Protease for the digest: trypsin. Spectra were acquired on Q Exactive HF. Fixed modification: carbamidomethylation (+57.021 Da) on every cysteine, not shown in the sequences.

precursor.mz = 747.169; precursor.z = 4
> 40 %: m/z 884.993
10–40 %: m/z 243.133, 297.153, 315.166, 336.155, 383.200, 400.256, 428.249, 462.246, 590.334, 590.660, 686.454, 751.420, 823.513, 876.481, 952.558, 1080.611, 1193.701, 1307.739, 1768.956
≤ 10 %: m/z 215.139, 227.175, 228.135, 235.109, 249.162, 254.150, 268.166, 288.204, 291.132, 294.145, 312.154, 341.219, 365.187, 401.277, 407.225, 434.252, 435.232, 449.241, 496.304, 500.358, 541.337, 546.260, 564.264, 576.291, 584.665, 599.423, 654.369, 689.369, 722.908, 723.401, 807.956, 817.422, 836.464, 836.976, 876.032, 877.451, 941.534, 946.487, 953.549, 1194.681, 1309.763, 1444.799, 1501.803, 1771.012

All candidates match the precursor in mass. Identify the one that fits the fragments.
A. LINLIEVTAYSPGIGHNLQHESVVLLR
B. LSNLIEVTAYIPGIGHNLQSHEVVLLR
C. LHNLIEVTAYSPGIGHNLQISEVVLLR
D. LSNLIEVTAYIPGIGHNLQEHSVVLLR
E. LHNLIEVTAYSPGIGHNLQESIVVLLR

D; LSNLIEVTAYIPGIGHNLQEHSVVLLR. Looking at matched b and y ions, we get 20 for A, 21 for B, 4 for C, 23 for D and 4 for E.

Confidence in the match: 99%
Ions assigned:
215.139,int. IE-CO
227.175,int. LI
228.135,int. NL
235.109,int. AY
243.133,int. IE
268.166,int. IPG
288.204,y2+
297.153,b3-H2O+
315.166,b3+
336.155,int. TAY
341.219,int. NLI
400.256,a4+
428.249,b4+
449.241,int. TAYI
462.246,int. PGIGH
500.358,y4+
541.337,b5+
576.291,int. PGIGHN
590.334,y16+++
599.423,y5+
654.369,y11++
686.454,y6+
722.908,y12++
751.420,y13++
807.956,y14++
823.513,y7+
836.464,y15++
876.481,y16-NH3++
884.993,y16++
941.534,b9+
952.558,y8+
1080.611,y9+
1193.701,y10+
1307.739,y11+
1444.799,y12+
1501.803,y13+
1768.956,y16+